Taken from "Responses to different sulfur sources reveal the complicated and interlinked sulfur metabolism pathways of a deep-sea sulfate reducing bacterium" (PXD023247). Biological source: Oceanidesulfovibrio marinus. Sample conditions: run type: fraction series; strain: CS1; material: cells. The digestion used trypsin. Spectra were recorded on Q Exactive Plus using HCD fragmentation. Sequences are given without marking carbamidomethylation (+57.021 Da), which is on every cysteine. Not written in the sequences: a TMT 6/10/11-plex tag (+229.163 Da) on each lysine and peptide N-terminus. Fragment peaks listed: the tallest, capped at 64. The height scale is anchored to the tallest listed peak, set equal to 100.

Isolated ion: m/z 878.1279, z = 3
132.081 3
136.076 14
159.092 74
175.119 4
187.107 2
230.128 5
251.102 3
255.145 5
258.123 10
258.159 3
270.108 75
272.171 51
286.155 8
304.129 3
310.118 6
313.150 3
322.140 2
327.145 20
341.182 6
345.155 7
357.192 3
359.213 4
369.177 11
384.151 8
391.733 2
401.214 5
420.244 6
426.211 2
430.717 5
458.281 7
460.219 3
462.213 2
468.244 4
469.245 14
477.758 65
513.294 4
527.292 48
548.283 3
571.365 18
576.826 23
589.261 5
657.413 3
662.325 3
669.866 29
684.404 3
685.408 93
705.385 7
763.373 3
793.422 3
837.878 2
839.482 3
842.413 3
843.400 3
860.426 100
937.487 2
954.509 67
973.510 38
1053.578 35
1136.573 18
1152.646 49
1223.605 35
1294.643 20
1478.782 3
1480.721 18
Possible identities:
  EVLNPGDVVWASYLPTNFEPR (very high)
Chemical formula: C119[13C]4H183N28[15N]O35
Calculated monoisotopic mass: 2631.3536 Da
Share of listed intensity explained: 79%
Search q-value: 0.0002
Protein match: Penicillin-binding protein 1A (DQK91_03505, A0A6P1ZJ69)
Position in protein: 427-447
Order not fixed by the main ion series: P5-G6
Matched peaks: 175.12 (y_1), 272.17 (y_2), 401.21 (y_3), 548.28 (y_4), 662.33 (y_5), 763.37 (y_6), 860.43 (y_7), 430.72 (y_7++), 973.51 (y_8), 1136.57 (y_9), 1223.61 (y_10), 1294.64 (y_11), 1480.72 (y_12), 359.21 (b_1), 458.28 (b_2), 571.37 (b_3), 685.41 (b_4), 839.48 (b_6), 954.51 (b_7), 1053.58 (b_8), 1152.65 (b_9), 255.15 (y_2-NH3), 842.41 (y_7-H2O), 843.40 (y_7-NH3), 937.49 (b_7-NH3), 1478.78 (b_12-H2O), 657.41 (a_4), 230.13 (int WA-CO), 251.10 (int SY), 258.12 (int WA), 258.16 (int VW-CO), 270.11 (int PGD), 286.16 (int VW), 304.13 (int ASY-H2O), 313.15 (int PTN), 322.14 (int ASY), 327.15 (int WAS-H2O), 345.16 (int WAS), 357.19 (int VWA), 369.18 (int PGDV), 384.15 (int NPGD), 460.22 (int PTNF), 468.24 (int PGDVV), 589.26 (int PTNFE), 136.08 (Imm-Y), 159.09 (Imm-W)